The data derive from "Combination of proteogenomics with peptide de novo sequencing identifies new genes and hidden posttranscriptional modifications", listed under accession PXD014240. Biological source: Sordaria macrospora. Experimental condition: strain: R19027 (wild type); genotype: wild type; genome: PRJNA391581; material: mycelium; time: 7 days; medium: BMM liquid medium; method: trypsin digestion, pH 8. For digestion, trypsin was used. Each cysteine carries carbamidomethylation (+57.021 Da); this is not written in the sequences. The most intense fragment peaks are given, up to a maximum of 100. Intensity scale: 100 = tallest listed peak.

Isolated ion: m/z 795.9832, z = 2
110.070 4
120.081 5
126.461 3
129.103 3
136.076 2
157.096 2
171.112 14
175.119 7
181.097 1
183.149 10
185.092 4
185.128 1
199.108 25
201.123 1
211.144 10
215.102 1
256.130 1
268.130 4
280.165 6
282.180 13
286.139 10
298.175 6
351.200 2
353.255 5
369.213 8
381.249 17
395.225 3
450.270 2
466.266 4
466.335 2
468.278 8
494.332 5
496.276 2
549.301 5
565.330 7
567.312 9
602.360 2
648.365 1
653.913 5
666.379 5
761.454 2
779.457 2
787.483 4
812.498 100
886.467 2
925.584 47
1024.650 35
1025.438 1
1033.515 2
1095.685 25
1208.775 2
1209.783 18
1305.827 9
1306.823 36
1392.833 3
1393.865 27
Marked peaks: 175.119 = y1 | 602.360 = y5 | 812.498 = y7 | 925.584 = y8 | 1024.650 = y9 | 1095.685 = y10 | 1208.775 = y11 | 1305.827 = y12 | 199.108 = b2 | 286.139 = b3 | 496.276 = b5 | 567.312 = b6 | 666.379 = b7 | 779.457 = b8 | 181.097 = b2-H2O | 268.130 = b3-H2O | 549.301 = b6-H2O | 648.365 = b7-H2O | 761.454 = b8-H2O | 171.112 = a2 | 468.278 = a5 | 157.096 = int. PS-CO | 183.149 = int. PL-CO | 185.092 = int. PS | 185.128 = int. LA | 211.144 = int. PL | 280.165 = int. SPL-H2O | 282.180 = int. PLA | 298.175 = int. SPL | 369.213 = int. SPLA | 381.249 = int. PLAV | 395.225 = int. PSPL | 466.266 = int. PSPLA | 494.332 = int. PLAVL | 565.330 = int. PSPLAV
Peptide matches:
1. TPSPLAVLPLTNVLR | 0.99
Modifications: none; Chemical formula: C73H127N19O20; Precursor error: +0.9 ppm; Bonds covered: 9 of 14; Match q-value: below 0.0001; Source protein: Proline dehydrogenase (SMACR_00512, A0A8S9A1R3); Protein's organism: Sordaria macrospora; Measured neutral mass: 1589.952 Da; Stretches of unproven order: T1-P2, P9-L10, T11-L14